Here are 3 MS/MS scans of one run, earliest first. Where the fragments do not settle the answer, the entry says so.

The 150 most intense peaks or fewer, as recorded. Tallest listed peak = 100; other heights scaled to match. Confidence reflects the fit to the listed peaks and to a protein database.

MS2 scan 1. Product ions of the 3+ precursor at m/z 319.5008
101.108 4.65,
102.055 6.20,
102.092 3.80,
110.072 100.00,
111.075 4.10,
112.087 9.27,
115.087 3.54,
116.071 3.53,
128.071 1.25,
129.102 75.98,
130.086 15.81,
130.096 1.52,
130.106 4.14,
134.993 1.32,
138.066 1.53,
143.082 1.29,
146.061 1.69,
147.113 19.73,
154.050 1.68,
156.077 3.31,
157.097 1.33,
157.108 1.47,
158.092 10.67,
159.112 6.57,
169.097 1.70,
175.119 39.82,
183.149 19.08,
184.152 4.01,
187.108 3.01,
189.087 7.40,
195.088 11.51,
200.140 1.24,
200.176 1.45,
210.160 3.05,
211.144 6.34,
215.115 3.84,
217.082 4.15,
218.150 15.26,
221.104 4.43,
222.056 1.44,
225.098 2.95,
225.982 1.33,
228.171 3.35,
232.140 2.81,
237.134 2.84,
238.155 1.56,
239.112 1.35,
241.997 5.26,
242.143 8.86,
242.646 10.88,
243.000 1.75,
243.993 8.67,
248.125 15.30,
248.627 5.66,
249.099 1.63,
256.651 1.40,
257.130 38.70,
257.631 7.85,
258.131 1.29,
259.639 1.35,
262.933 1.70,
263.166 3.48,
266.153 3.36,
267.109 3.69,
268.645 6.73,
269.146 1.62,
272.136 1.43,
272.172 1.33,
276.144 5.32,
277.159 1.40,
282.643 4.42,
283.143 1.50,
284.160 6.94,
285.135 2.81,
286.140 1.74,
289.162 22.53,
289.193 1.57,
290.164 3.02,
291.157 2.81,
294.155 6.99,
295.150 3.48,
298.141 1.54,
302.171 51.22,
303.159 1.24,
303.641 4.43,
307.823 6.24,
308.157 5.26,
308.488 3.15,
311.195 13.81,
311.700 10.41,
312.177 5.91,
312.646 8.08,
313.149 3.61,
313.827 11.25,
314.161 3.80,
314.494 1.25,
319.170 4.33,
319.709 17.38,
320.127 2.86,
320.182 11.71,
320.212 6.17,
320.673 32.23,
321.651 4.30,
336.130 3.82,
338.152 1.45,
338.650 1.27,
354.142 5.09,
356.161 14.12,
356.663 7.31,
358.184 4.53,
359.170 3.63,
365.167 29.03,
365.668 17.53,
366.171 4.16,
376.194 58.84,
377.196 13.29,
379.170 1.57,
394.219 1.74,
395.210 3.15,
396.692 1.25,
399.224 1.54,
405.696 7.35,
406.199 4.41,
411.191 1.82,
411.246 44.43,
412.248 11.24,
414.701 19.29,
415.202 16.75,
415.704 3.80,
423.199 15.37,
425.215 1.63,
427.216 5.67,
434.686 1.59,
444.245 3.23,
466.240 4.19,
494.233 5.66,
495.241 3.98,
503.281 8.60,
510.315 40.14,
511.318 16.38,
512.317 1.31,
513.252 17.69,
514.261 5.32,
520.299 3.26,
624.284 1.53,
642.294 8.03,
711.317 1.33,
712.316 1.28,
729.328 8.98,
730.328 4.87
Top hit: KVSEHSGGR - 99%
Peaks accounted for:
101.108 → a1
102.055 → immonium E
110.072 → immonium H
111.075 → immonium H isotope
112.087 → immonium R-NH3
157.108 → y1-H2O
158.092 → y1-NH3
159.112 → int. VS-CO
169.097 → int. VS-H2O
175.119 → y1
187.108 → int. VS
189.087 → int. SE-CO
200.176 → a2
210.160 → b2-H2O
211.144 → b2-NH3
215.115 → y2-NH3
217.082 → int. SE
225.098 → int. HS
228.171 → b2
232.140 → y2
239.112 → int. EH-CO
248.125 → y5-H2O 2+
248.627 → y5-H2O 2+ isotope
249.099 → int. EH-H2O
257.130 → y5 2+
257.631 → y5 2+ isotope
258.131 → y5 2+ 2nd isotope
267.109 → int. EH
272.136 → y3-NH3
282.643 → b5-NH3 2+
283.143 → b5-NH3 2+ isotope
289.162 → y3
290.164 → y3 isotope
291.157 → b5 2+
312.646 → y6-H2O 2+
313.149 → y6-H2O 2+ isotope
313.827 → p-NH3 3+
314.161 → p-NH3 3+ isotope
314.494 → p-NH3 3+ 2nd isotope
321.651 → y6 2+
336.130 → int. SEH-H2O
354.142 → int. SEH
356.161 → y7-H2O 2+
356.663 → y7-H2O 2+ isotope
358.184 → y4-H2O
359.170 → y4-NH3
365.167 → y7 2+
365.668 → y7 2+ isotope
366.171 → y7 2+ 2nd isotope
376.194 → y4
377.196 → y4 isotope
405.696 → y8-H2O 2+
406.199 → y8-H2O 2+ isotope
414.701 → y8 2+
415.202 → y8 2+ isotope
415.704 → y8 2+ 2nd isotope
427.216 → b4-NH3
444.245 → b4
513.252 → y5
514.261 → y5 isotope
624.284 → y6-H2O
642.294 → y6
711.317 → y7-H2O
729.328 → y7
730.328 → y7 isotope

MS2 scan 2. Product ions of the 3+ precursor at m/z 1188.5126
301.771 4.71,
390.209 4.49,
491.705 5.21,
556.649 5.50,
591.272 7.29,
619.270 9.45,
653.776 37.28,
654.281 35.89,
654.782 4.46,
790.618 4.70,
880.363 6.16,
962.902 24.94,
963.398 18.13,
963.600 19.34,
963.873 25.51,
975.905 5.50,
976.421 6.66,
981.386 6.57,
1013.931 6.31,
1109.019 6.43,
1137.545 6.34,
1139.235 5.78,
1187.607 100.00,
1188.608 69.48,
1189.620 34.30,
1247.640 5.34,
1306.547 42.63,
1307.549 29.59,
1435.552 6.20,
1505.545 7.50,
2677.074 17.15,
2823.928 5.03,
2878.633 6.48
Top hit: SETSVANGSQSESSVSTPSASFEPNNTC[+57.0215]ENSQSR via the M+1 peak - 60%
Peaks accounted for:
390.209 → y3
619.270 → int. PSASFE
653.776 → y11 2+
654.281 → y11 2+ isotope
654.782 → y11 2+ 2nd isotope
880.363 → y7
962.902 → y17 2+
963.398 → y17 2+ isotope
981.386 → y8
1306.547 → y11
1307.549 → y11 isotope

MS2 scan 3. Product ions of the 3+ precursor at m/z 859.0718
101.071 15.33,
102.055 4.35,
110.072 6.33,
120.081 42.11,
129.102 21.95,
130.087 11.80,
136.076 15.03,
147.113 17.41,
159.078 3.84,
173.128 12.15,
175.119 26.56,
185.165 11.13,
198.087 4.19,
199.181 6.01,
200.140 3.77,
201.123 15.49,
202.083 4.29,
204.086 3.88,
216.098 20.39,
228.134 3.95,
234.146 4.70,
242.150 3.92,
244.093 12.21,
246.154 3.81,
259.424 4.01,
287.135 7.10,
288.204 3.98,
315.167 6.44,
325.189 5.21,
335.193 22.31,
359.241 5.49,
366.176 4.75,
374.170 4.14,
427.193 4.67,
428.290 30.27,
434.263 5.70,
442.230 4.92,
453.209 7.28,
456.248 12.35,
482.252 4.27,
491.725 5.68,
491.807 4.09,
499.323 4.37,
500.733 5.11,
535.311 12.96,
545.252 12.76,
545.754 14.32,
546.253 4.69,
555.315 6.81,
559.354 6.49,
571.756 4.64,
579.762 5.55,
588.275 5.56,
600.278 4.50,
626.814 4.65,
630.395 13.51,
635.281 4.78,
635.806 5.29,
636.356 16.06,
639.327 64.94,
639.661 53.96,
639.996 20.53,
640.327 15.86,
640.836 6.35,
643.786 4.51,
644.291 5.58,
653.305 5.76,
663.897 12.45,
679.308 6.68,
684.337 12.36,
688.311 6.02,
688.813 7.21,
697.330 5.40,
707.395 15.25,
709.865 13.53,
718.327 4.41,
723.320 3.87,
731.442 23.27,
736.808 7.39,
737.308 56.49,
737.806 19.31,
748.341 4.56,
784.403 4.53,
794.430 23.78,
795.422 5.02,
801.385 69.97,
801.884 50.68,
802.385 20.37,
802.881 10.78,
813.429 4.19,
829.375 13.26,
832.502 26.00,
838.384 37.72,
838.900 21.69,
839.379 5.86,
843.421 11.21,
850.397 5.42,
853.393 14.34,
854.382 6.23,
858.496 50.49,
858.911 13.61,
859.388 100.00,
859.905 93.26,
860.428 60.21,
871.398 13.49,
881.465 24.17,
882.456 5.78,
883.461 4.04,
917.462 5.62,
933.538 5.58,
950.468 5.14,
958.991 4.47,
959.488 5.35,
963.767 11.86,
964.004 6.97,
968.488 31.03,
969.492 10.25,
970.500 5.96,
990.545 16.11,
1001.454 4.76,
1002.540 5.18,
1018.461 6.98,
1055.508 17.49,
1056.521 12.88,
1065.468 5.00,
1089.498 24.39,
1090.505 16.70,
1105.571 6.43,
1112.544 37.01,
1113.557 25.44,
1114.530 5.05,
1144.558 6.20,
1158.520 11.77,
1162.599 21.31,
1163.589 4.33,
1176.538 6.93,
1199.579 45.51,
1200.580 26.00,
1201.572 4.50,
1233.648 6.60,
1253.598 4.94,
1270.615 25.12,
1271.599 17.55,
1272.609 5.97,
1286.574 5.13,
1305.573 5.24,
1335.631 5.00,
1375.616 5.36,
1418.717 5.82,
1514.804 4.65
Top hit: VEHSPFSSFASQASGSSSSATTVTSK via the M+1 peak - 90%
Peaks accounted for:
101.071 → immonium Q
102.055 → immonium E
110.072 → immonium H
120.081 → immonium F
129.102 → y1-H2O
130.087 → y1-NH3
147.113 → y1
159.078 → int. AS
198.087 → int. SQ-H2O
201.123 → a2
216.098 → int. SQ
234.146 → y2
287.135 → int. ASQ
335.193 → y3
366.176 → b3
374.170 → int. SQAS
427.193 → b8-H2O 2+
434.263 → y4
453.209 → b4
500.733 → b9-H2O 2+
535.311 → y5
545.252 → b10 2+
545.754 → b10 2+ isotope
546.253 → b10 2+ 2nd isotope
579.762 → b11-H2O 2+
626.814 → y14-H2O 2+
635.806 → y14 2+
636.356 → y6
643.786 → b12-H2O 2+
644.291 → b12-NH3 2+
679.308 → b6-H2O
688.311 → b13 2+
688.813 → b13 2+ isotope
697.330 → b6
707.395 → y7
723.320 → b14-NH3 2+
794.430 → y8
838.384 → b17-H2O 2+
853.393 → b8-H2O
871.398 → b8
881.465 → y9
950.468 → y10-H2O
968.488 → y10
969.492 → y10 isotope
970.500 → y10 2nd isotope
1018.461 → b9
1055.508 → y11
1089.498 → b10
1090.505 → b10 isotope
1112.544 → y12
1158.520 → b11-H2O
1176.538 → b11
1199.579 → y13
1200.580 → y13 isotope
1253.598 → y14-NH3
1270.615 → y14
1286.574 → b12-H2O
1375.616 → b13

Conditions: The sample analysed here came from Homo sapiens. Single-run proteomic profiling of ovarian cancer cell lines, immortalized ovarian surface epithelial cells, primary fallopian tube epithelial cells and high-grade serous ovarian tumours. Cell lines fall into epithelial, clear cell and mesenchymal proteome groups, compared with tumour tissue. Sample details: material: cell line; strain: A2780CP70. The protein sample was treated with trypsin for digestion. Precursors were fragmented using HCD.